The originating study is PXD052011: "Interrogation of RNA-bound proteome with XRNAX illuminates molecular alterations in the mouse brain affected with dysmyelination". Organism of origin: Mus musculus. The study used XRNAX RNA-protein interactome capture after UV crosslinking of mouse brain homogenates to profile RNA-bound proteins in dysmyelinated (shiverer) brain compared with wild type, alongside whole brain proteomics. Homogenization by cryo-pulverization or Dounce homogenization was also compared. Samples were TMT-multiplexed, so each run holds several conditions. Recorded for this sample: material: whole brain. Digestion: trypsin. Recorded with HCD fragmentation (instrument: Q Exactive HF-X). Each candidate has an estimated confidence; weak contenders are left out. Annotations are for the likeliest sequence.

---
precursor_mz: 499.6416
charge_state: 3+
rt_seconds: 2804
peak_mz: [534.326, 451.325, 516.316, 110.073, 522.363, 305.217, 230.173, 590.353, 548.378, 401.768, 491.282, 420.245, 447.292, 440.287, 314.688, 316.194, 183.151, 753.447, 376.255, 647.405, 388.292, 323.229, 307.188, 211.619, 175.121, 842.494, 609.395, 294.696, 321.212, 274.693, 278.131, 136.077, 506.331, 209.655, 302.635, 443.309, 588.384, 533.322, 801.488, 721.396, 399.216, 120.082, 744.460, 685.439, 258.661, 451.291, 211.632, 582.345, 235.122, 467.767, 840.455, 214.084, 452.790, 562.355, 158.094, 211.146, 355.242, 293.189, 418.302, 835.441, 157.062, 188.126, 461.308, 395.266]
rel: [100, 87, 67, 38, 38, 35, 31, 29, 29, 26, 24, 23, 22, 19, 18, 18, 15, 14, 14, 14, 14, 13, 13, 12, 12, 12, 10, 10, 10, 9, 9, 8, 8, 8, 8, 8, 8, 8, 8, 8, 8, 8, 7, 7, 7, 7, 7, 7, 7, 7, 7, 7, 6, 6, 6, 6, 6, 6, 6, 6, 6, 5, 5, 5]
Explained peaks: 451.33: y1+ +K(tmtpro); 522.36: y2+ +A; 609.40: y3+ +S; 753.45: y5+ +GS; 376.26: b1+ +(tmtpro)-A; 447.29: b2+ +A; 534.33: b3+ +S; 744.46: b5+ +PL; 801.49: b6+ +G; 516.32: b3-H2O+; 506.33: a3+; 305.22: tag ion
Peptide candidates: {"(tmtpro)-AASPLGSSAK(tmtpro)": "high, 99%"}
Formula: C53[13C]14H115N13[15N]4O20 | Calculated mass: 1495.8855 Da | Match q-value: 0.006 | Source protein: Ribosome-binding protein 1 (Rrbp1, Q6ZPS0) | Position in protein: 728-737 | Protein's organism: Mus musculus | Residues the ladder does not order: P4-L5